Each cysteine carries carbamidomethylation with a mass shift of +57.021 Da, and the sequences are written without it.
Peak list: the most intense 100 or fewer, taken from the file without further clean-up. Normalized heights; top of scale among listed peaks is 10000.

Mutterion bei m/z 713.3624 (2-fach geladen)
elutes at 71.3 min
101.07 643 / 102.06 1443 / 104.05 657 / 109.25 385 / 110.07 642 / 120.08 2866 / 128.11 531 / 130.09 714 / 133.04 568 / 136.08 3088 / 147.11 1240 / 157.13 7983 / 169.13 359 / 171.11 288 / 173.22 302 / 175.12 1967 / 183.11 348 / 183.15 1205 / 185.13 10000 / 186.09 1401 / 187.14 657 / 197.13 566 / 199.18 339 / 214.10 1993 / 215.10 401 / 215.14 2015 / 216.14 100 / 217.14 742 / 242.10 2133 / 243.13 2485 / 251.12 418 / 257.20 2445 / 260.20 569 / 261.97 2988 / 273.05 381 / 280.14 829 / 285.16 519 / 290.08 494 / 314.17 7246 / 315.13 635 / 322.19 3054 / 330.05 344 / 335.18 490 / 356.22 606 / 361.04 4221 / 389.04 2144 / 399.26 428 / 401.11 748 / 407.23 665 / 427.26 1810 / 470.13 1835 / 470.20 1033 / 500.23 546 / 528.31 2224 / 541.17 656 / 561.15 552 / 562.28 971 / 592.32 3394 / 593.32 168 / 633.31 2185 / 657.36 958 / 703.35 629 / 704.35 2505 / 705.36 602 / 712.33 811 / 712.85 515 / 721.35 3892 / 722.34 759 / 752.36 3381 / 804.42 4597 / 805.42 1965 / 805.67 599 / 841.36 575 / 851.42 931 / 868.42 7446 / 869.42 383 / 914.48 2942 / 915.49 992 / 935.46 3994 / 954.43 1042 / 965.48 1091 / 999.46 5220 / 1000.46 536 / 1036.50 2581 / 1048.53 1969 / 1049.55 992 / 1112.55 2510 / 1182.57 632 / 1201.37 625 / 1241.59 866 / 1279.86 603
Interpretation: ALELMFEGQM[Oxidation]IK - 99%
Calculated mass: 1424.7044 Da; Explained intensity: 53%; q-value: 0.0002
Ion assignments:
101.07  imm(Q)
102.06  imm(E)
104.05  imm(M)
120.08  imm(F)
130.09  y1-NH3
147.11  y1
157.13  a2
185.13  b2
186.09  int(GQ)
215.14  int(LE-CO)
243.13  int(LE)
260.20  y2
314.17  b3
356.22  int(LEL)
399.26  a4
407.23  y3
427.26  b4
500.23  y8++
528.31  y5-CH4SO
703.35  y6-H2O
704.35  parent-H2O++
705.36  b6
721.35  y6
804.42  y7-CH4SO
868.42  y7
869.42  y7 M+1
935.46  y8-CH4SO
999.46  y8
1000.46  y8 M+1
1112.55  y9
1241.59  y10

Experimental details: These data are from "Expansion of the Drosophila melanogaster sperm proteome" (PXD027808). Derived from Drosophila melanogaster. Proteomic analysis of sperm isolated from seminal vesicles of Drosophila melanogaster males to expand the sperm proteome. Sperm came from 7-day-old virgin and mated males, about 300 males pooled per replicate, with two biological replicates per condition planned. Protease: trypsin. For these measurements the instrument was Q Exactive.